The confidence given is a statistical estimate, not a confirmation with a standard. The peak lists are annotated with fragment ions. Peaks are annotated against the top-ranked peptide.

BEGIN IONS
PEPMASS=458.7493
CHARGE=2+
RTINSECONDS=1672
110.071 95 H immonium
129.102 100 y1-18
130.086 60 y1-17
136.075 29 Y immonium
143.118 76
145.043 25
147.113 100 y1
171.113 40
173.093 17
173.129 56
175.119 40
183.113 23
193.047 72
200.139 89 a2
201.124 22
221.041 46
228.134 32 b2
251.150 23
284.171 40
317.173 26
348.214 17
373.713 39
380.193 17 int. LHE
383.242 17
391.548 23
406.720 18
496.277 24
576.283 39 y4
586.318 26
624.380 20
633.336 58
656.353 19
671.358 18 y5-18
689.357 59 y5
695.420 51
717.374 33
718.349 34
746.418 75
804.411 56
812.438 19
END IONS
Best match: NLLHEYK
ID confidence: 90%
Mods: none | Chemical formula: C42H65N11O12 | Precursor error: +2.9 ppm | Explained intensity: 38% | Cleavages seen: 3 of 6 | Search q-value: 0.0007 | Order not shown by the fragments: N1-L2, H4-Y6

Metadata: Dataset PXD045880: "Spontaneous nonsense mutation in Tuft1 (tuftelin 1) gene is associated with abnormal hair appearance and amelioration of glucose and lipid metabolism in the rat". The sample comes from Rattus norvegicus. The sample: strain: BXH6 recombinant inbred; material: liver; genotype: Tuft1 nonsense mutant. Enzyme: trypsin. Fragmentation was carried out by HCD, with Orbitrap Exploris 480 as the instrument.